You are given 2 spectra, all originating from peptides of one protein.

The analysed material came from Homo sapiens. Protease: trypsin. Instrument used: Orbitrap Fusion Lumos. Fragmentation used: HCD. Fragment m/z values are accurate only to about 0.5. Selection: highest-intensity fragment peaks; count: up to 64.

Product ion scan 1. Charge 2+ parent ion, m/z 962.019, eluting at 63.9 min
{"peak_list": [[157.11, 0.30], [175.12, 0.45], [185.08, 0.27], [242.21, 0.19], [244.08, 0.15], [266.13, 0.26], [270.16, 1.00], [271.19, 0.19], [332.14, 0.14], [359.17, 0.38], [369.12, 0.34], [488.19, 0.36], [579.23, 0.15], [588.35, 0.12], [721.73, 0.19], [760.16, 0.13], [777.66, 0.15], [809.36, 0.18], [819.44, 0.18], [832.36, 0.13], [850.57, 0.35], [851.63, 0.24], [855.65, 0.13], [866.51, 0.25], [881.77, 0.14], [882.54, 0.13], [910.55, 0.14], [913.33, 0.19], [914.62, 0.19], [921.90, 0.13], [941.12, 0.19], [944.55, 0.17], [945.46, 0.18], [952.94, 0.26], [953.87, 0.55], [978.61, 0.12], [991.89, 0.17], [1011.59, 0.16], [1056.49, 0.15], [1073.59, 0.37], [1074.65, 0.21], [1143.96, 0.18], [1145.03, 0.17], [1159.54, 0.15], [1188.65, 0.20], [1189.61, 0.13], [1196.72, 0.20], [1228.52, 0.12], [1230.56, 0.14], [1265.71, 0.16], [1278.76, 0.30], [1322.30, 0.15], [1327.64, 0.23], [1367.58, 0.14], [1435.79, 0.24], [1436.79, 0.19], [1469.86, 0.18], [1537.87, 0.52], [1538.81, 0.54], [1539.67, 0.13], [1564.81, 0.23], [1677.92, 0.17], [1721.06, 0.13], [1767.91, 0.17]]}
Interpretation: (+27.99)-QLVPIRDQSLQEELAR (confidence 90%)
Peak annotations:
mz,ion
157.11,b1
175.12,y1
242.21,a2
270.16,b2
359.17,y3
369.12,b3
488.19,y4
579.23,b5
850.57,b7
851.63,b7 13C
945.46,y8
952.94,precursor-H2O(2+)
953.87,precursor-NH3(2+)
978.61,b8
1073.59,y9
1074.65,y9 13C
1188.65,y10
1189.61,y10 13C
1278.76,a11
1327.64,y11-NH3
1435.79,b12
1436.79,b12 13C
1564.81,b13
1677.92,b14

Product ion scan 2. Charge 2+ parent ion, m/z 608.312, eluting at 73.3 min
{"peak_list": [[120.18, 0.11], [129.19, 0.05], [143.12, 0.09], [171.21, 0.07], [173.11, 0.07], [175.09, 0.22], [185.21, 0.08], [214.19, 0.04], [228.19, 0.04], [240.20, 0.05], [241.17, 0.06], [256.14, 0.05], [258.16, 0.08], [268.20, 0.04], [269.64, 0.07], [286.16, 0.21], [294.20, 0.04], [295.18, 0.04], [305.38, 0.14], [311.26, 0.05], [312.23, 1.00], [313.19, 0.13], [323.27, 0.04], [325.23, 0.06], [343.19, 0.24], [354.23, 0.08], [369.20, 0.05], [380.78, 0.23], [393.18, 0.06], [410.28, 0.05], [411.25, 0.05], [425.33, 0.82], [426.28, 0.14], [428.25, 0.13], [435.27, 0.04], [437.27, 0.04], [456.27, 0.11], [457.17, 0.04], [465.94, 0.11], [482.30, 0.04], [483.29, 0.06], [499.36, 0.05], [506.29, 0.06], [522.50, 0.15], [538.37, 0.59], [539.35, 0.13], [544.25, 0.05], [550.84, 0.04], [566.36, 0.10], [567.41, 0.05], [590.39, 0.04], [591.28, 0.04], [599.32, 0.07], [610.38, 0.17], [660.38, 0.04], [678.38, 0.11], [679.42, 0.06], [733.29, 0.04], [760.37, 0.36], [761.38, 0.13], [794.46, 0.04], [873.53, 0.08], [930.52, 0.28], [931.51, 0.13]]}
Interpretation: DGLGLC(+47.98)ALIHR (confidence 90%)
Peak annotations:
mz,ion
173.11,b2
175.09,y1
258.16,a3
268.20,b3-H2O
286.16,b3
294.20,y2-H2O
295.18,y2-NH3
305.38,y5(2+)
312.23,y2
325.23,b4-H2O
343.19,b4
380.78,y6(2+)
425.33,y3
426.28,y3 13C
428.25,a5
437.27,y7(2+)
456.27,b5
457.17,b5 13C
465.94,y8(2+)
522.50,y9(2+)
538.37,y4
539.35,y4 13C
550.84,y10(2+)
599.32,precursor-H2O(2+)
660.38,b7-H2O
678.38,b7
679.42,b7 13C
760.37,y6
761.38,y6 13C
873.53,y7
930.52,y8
931.51,y8 13C

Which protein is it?
Alpha-actinin-2 (ACTN2, P35609).

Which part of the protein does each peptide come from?
DGLGLCALIHR (182-192), QLVPIRDQSLQEELAR (616-631).

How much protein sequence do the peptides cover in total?
Of 894 residues, they cover 27 (3%).